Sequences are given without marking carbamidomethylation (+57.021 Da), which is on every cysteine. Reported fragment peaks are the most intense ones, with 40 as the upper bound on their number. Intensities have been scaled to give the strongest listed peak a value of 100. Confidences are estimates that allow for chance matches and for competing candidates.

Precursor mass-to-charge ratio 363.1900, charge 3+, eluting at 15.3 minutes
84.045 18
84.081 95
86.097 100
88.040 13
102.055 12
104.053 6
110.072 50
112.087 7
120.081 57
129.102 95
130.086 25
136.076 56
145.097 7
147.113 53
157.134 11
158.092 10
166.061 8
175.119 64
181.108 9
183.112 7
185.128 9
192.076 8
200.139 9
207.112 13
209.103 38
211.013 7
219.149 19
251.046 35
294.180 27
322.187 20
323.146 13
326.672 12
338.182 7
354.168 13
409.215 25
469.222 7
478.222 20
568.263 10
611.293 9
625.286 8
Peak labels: 147.113 y1 | 294.180 y2 | 409.215 y3 | 326.672 y5++ | 209.103 b2 | 323.146 b3 | 129.102 y1-H2O | 130.086 y1-NH3 | 181.108 a2 | 84.081 immonium K-NH3 | 86.097 immonium L/I | 88.040 immonium D | 110.072 immonium H | 120.081 immonium F
Matches:
#1 AHNLDKDFK	0.99
PTMs: none
Formula: C48H74N14O15
Error: +2.2 ppm
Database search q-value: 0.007
Neutral mass: 1086.548 Da
Residues whose order the peaks leave open: A1-H2, D5-K6

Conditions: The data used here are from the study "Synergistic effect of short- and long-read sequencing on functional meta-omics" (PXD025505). Proteins co-extracted from frozen feces (Qiagen AllPrep, APP buffer precipitation); 1 µg run into one SDS gel band, in-gel reduction, alkylation and trypsin digestion; nanoLC-MS/MS with a 120 min gradient on a Q Exactive HF, data-dependent top-10. Recorded for this sample: organism: human gut metagenome; material: feces; clinical group: healthy; extract: protein fraction from sequential DNA/RNA/protein extraction, in-gel tryptic digest. The protease used was trypsin. The mass spectrometer was Q Exactive HF.